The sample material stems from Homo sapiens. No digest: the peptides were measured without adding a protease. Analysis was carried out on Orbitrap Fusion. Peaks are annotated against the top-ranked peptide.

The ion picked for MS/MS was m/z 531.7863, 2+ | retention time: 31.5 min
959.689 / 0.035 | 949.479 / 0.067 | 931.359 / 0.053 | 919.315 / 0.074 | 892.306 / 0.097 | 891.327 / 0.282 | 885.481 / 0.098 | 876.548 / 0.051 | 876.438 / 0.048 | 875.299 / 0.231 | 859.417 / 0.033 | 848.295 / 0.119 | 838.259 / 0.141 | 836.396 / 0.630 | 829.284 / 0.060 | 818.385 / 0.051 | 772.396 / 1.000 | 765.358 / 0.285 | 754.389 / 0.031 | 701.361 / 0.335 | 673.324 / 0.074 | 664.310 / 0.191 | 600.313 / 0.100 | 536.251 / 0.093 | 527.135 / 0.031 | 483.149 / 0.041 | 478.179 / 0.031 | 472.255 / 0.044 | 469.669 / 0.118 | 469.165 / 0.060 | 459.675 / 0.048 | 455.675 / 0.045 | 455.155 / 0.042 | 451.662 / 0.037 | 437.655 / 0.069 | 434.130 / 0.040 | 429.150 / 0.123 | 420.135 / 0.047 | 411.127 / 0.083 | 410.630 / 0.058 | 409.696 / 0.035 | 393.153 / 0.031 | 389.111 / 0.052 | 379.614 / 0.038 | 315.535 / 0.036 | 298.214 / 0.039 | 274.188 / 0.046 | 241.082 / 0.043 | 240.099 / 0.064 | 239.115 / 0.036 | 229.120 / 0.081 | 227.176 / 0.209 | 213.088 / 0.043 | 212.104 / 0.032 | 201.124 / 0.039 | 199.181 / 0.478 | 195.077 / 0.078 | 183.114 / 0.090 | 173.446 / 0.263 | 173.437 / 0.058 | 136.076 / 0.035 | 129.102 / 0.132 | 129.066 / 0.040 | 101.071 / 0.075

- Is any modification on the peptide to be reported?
  Yes, report oxidation on M6.

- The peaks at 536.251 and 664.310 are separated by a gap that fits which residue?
  Subtraction gives 128.059, which matches the residue mass of glutamine (Q) (128.059).

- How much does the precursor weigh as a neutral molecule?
  Subtract 1.00728 from the m/z and multiply the result by 2: 1061.558 Da.

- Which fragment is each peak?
  274.188 -> y2, 536.251 -> y4, 664.310 -> y5, 765.358 -> y6, 836.396 -> y7, 949.479 -> y8, 227.176 -> b2, 298.214 -> b3, 472.255 -> y4-CH4SO, 600.313 -> y5-CH4SO, 701.361 -> y6-CH4SO, 772.396 -> y7-CH4SO, 818.385 -> y7-H2O, 409.696 -> y7-H2O 2+, 885.481 -> y8-CH4SO, 199.181 -> a2, 101.071 -> imm Q

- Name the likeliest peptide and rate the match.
  LLATQM[+15.9949]DRV (99%)

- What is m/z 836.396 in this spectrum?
  The m/z 836.396 peak is y7, meaning the last 7 residues (ATQMDRV), charge 1+.

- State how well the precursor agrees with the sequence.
  The theoretical m/z is 531.7842, which gives an error of +3.9 ppm.

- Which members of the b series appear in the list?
  b2 and b3.